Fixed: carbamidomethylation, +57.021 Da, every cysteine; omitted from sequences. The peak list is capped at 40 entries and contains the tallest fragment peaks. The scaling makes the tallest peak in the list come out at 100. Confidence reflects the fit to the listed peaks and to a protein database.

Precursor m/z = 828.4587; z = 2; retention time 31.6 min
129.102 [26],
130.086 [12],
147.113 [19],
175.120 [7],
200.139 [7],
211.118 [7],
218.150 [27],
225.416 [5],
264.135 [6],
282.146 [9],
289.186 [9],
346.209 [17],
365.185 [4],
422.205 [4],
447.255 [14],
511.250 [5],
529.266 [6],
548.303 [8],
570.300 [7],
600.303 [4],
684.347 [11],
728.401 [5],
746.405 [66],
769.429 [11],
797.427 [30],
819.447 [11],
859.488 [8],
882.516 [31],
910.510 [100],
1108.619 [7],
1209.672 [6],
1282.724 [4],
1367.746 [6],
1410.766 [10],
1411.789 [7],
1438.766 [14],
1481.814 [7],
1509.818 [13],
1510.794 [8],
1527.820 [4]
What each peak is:
910.510 → b9
746.405 → y8
882.516 → a9
797.427 → b8
218.150 → y2
129.102 → y1-H2O
147.113 → y1
346.209 → y4
1438.766 → b15
447.255 → y5
1509.818 → b16
130.086 → y1-NH3
769.429 → a8
684.347 → b7
819.447 → precursor-H2O(2+)
1410.766 → y15-H2O
289.186 → y3
548.303 → y6
859.488 → y9
1481.814 → a16
200.139 → y2-H2O
570.300 → b6
1108.619 → b11
211.118 → b2-NH3
1209.672 → b12
728.401 → y8-H2O
Leading candidate: ARAAAENIIPTTTGAAK, firm
Calculated monoisotopic mass: 1654.9002 Da; Precursor error: +1.6 ppm; Matched intensity: 86%; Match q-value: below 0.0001; Stretches of unproven order: A1-E6, P10-T11

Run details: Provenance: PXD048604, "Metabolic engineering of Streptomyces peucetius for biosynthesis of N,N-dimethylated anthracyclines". Organism of origin: Streptomyces peucetius subsp. caesius. The peptides result from digestion with trypsin. These are HCD spectra acquired on Q Exactive HF.